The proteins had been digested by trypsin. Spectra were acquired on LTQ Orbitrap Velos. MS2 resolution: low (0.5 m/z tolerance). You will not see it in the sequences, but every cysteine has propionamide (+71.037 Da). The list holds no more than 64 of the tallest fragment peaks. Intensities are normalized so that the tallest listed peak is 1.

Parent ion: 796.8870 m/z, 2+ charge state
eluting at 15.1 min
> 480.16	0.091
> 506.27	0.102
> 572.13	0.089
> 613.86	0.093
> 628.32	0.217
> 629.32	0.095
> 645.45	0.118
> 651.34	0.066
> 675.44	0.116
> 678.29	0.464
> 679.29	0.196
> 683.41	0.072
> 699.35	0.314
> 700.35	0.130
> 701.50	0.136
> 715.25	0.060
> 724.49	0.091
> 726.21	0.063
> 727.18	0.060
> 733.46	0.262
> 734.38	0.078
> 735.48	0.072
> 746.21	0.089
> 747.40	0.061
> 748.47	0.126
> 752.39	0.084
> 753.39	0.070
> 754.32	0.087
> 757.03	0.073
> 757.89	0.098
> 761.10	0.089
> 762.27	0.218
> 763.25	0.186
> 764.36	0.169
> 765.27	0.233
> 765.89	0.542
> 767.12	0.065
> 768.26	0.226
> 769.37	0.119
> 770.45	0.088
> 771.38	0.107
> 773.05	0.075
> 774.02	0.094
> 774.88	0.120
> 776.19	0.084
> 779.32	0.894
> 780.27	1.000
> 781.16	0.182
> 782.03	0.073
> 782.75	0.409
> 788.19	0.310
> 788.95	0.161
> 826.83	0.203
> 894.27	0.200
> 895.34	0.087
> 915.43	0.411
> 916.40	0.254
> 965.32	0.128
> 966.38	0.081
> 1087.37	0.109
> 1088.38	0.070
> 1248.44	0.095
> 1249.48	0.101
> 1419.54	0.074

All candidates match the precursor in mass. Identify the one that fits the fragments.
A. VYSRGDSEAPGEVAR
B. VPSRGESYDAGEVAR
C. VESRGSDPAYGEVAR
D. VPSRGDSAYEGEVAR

Candidate A: VYSRGDSEAPGEVAR. Matches among the b and y ions: 11 for A, 2 for B, 3 for C and 5 for D.

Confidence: high
What each peak is: 506.27 is b4; 628.32 is y6; 629.32 is y6 M+1; 678.29 is b6; 679.29 is b6 M+1; 699.35 is y7; 700.35 is y7 M+1; 765.27 is b7; 788.19 is precursor-H2O++; 894.27 is b8; 895.34 is b8 M+1; 915.43 is y9; 916.40 is y9 M+1; 965.32 is b9; 966.38 is b9 M+1; 1087.37 is y11; 1088.38 is y11 M+1; 1248.44 is b12